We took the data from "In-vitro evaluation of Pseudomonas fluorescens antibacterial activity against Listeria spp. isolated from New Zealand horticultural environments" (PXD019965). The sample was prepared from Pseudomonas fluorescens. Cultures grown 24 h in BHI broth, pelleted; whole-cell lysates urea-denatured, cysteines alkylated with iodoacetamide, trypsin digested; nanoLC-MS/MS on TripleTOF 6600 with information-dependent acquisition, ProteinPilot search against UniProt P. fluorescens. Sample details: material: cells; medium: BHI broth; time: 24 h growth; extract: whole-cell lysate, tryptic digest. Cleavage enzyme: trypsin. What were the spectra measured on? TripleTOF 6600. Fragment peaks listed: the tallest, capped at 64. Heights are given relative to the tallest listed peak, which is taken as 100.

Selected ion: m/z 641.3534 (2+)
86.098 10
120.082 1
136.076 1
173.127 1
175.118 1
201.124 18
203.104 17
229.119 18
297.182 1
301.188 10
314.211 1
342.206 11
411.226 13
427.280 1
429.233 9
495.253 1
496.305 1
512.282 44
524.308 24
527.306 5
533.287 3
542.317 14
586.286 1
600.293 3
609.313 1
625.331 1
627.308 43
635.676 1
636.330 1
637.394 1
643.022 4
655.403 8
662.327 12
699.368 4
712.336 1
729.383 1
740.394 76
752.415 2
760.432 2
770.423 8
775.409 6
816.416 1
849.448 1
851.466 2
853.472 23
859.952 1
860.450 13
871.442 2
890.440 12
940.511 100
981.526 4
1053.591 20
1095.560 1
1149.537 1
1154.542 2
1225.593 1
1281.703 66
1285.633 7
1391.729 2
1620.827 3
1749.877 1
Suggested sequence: DIISILDPNPGK
P(correct): 99%
PTMs: none
Calculated mass: 1280.6976 Da
Mass error: -4.2 ppm
Matched intensity: 82%
Order not fixed by the main ion series: D1-I2, P8-N9, P10-K12
Fragment assignments:
86.098 → imm(L/I)
201.124 → a2
229.119 → b2
301.188 → y3
314.211 → a3
342.206 → b3
411.226 → b4-H2O
429.233 → b4
495.253 → y5-NH3
512.282 → y5
524.308 → b5-H2O
527.306 → y10^2
542.317 → b5
627.308 → y6
637.394 → b6-H2O
655.403 → b6
740.394 → y7
752.415 → b7-H2O
770.423 → b7
853.472 → y8
940.511 → y9
981.526 → b9
1053.591 → y10
1281.703 → prec